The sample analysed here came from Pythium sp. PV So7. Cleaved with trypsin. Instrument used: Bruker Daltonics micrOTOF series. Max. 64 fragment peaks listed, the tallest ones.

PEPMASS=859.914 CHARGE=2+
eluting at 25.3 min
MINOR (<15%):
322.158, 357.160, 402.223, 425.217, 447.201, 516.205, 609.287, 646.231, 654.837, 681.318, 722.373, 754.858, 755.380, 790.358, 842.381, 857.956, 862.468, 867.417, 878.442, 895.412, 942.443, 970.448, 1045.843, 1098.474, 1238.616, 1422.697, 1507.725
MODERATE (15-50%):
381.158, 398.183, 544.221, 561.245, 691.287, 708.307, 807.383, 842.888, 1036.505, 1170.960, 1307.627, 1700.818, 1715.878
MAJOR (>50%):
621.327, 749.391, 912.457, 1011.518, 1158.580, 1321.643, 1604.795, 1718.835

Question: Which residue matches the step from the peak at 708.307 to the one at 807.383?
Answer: Peak-to-peak difference 99.076; matches valine (V), residue mass 99.068.

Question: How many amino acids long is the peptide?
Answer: Residues: 13.

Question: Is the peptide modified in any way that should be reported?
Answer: The answer is no.

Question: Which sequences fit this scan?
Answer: NPWYFVYQPVSYR (0.90)

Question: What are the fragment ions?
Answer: b3-NH3+ (381.16) | b3+ (398.18) | y3+ (425.22) | internal PWY (447.20) | b4-NH3+ (544.22) | b4+ (561.25) | y5+ (621.33) | b5-NH3+ (691.29) | b5+ (708.31) | y6+ (749.39) | b6-NH3+ (790.36) | b6+ (807.38) | y7+ (912.46) | a7+ (942.44) | b7+ (970.45) | y8+ (1011.52) | y9+ (1158.58) | y10+ (1321.64) | y11+ (1507.73) | y12+ (1604.80) | precursor+ (1718.84)

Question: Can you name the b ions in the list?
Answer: b3, b4, b5, b6 and b7.

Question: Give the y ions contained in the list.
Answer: y3, y5, y6, y7, y8, y9, y10, y11 and y12.

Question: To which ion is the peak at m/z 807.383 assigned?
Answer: The annotation at m/z 807.383 is b6+, which stands for the first 6 residues (NPWYFV), charge 1+.